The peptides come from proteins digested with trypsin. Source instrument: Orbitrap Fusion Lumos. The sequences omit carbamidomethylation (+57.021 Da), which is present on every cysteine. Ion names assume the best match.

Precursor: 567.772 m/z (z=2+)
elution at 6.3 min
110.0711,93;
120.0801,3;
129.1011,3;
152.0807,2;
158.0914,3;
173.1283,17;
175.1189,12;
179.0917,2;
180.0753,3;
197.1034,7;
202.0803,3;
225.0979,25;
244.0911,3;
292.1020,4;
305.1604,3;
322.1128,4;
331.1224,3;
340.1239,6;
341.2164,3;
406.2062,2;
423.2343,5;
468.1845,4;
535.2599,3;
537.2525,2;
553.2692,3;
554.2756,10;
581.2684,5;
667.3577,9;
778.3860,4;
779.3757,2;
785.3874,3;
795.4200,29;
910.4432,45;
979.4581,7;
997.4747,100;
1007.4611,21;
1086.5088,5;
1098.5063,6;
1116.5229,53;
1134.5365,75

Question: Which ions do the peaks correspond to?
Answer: 110.0711 Imm-H, 120.0801 Imm-F, 158.0914 y1-NH3, 175.1189 y1, 197.1034 a2, 225.0979 b2, 244.0911 internal-DQ, 305.1604 y2-NH3, 322.1128 b3-H2O, 331.1224 internal-SDQ, 340.1239 b3, 406.2062 y3-NH3, 423.2343 y3, 468.1845 b4, 537.2525 y4-NH3, 553.2692 a5, 554.2756 y4, 581.2684 b5, 667.3577 y5, 778.3860 y6-NH3, 795.4200 y6, 910.4432 y7, 979.4581 y8-H2O, 997.4747 y8, 1134.5365 precursor

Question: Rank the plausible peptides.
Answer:
1) HSDQIMTFR, probability 0.99

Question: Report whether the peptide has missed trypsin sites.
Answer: Count: 0.

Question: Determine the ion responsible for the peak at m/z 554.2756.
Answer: The peak at m/z 554.2756 comes from y4, that is, the last 4 residues (MTFR), charge 1+.

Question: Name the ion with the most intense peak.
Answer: The ion observed at m/z 997.4747 is y8. It represents the last 8 residues (SDQIMTFR), charge 1+.

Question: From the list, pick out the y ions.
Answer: y1, y3, y4, y5, y6, y7 and y8.